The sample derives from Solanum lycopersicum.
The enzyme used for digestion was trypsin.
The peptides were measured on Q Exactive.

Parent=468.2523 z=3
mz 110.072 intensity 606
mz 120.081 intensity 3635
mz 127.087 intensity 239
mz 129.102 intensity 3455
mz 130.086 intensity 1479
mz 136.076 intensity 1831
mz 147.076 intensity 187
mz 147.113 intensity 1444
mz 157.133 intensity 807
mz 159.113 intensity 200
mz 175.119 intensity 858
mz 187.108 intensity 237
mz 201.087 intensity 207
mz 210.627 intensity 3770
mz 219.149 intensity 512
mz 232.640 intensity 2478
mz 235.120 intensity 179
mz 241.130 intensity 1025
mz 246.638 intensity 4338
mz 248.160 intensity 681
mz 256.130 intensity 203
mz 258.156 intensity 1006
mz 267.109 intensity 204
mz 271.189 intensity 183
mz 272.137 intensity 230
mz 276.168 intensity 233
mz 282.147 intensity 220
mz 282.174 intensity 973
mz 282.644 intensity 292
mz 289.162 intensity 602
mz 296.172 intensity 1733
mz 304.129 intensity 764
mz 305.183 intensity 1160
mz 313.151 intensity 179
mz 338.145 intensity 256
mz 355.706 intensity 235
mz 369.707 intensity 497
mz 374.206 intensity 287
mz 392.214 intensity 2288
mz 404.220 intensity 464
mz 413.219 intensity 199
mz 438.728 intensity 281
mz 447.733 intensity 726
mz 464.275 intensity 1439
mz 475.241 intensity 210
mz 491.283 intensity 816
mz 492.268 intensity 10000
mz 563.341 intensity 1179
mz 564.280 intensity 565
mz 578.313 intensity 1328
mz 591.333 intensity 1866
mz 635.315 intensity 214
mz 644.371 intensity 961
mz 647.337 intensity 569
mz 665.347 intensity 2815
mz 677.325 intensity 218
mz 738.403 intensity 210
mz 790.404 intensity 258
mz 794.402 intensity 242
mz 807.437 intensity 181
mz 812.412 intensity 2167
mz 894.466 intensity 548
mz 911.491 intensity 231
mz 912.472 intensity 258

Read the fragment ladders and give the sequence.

The 3+ precursor at m/z 468.2523 corresponds to a neutral mass of 1401.735 Da.

y ions: C-terminus first, starting mass water plus a proton (19.018):
y1 147.113: +128.095 = K
y2 248.160: +101.047 = T
y3 305.183: +57.023 = G
y4 392.214: +87.031 = S
y5 491.283: +99.069 = V
y6 578.313: +87.030 = S
y7 665.347: +87.034 = S
y8 812.412: +147.065 = F
y9 911.491: +99.079 = V
From the last y ion up to MH+: 491.25 = an unresolved gap

b series, read from the N-terminus, beginning at a proton (1.007):
b2 258.156: +257.149 = a mass that would fit E + K, or R + T
b4 492.268: +234.112 = a mass that would fit A + Y, or F + S, or H + P
b5 591.333: +99.065 = V
b6 738.403: +147.070 = F
b8 912.472: +174.069 = a gap consistent with S + S

Combined: (257.149 Da)(234.112 Da)VFSSVSGTK. These steps give only the mass of each gap.

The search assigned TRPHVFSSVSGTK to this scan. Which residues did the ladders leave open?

The gap of 257.149 is TR, calculated 257.149.
The gap of 234.112 is PH, calculated 234.112.
Total: 1401.736 Da calculated, 1401.735 Da from the precursor.

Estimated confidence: 0.99
Ion assignments:
110.072	immonium H
120.081	immonium F
129.102	y1-H2O
130.086	y1-NH3
147.113	y1
159.113	int(SV-CO)
187.108	int(SV)
235.120	int(PH)
241.130	b2-NH3
246.638	b4^2
248.160	y2
258.156	b2
296.172	b5^2
305.183	y3
369.707	b6^2
374.206	y4-H2O
392.214	y4
404.220	b7-H2O^2
413.219	b7^2
447.733	b8-H2O^2
464.275	a4
475.241	b4-NH3
491.283	y5
492.268	b4
563.341	a5
578.313	y6
591.333	b5
647.337	y7-H2O
665.347	y7
738.403	b6
794.402	y8-H2O
812.412	y8
894.466	b8-H2O
911.491	y9
912.472	b8